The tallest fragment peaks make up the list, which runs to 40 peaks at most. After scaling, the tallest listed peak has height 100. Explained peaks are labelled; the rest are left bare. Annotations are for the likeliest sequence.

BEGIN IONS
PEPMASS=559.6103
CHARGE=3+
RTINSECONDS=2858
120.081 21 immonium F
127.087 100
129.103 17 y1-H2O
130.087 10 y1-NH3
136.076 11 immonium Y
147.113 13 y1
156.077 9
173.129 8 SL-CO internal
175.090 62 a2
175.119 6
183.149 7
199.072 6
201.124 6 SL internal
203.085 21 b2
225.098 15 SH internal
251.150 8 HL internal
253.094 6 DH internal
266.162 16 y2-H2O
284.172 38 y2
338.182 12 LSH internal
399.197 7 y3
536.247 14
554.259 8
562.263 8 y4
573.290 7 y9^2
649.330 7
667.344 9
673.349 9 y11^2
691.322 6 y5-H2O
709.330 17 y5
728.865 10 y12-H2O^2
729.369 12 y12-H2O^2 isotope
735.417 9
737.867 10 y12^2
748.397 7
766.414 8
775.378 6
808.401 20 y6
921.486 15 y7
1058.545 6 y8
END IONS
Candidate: AMESLSHLVFYDHK
Match probability: 99%
Mods: none
Elemental formula: C76H113N19O22S
Precursor mass error: +3.7 ppm
Matched intensity: 67%
Bond coverage: 11 of 13
Neutral mass: 1675.809 Da

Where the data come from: The enzyme used for digestion was trypsin. Fragmentation type: HCD.